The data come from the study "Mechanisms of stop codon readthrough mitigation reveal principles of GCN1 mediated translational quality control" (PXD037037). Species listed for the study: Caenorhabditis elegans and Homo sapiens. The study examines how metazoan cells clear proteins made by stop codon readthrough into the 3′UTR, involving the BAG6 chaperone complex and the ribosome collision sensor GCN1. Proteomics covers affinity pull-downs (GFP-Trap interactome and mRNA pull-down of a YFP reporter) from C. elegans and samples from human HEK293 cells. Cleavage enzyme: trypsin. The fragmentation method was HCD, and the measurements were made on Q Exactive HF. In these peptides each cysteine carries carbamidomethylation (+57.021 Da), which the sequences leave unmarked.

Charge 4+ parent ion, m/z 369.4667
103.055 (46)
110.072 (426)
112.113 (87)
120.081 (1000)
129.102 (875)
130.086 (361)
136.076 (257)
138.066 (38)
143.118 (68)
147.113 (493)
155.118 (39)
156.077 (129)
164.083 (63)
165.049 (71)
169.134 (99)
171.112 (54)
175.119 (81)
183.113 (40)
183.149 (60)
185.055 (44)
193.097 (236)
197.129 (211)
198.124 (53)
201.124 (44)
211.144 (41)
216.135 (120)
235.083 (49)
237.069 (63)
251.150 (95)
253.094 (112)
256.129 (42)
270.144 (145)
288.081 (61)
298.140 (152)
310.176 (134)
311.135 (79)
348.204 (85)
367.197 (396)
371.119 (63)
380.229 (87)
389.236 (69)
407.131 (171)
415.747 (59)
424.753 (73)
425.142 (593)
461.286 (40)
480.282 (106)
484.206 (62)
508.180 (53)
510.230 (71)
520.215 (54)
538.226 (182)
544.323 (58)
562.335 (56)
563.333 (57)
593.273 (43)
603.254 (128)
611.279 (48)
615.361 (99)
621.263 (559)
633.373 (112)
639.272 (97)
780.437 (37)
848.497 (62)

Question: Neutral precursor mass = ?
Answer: 1473.838 Da, i.e. (m/z − 1.00728) × 4.

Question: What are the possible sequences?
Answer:
1) SKPIHLTAFLGYK: 99%

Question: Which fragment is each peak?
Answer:
147.113 y1
310.176 y2
367.197 y3
480.282 y4
216.135 b2
563.333 b5
389.236 b7 2+
848.497 b8
424.753 b8 2+
129.102 y1-H2O
130.086 y1-NH3
198.124 b2-H2O
380.229 b7-H2O 2+
415.747 b8-H2O 2+
348.204 int. PIH
461.286 int. PIHL
562.335 int. PIHLT
633.373 int. PIHLTA
110.072 immonium H
120.081 immonium F
136.076 immonium Y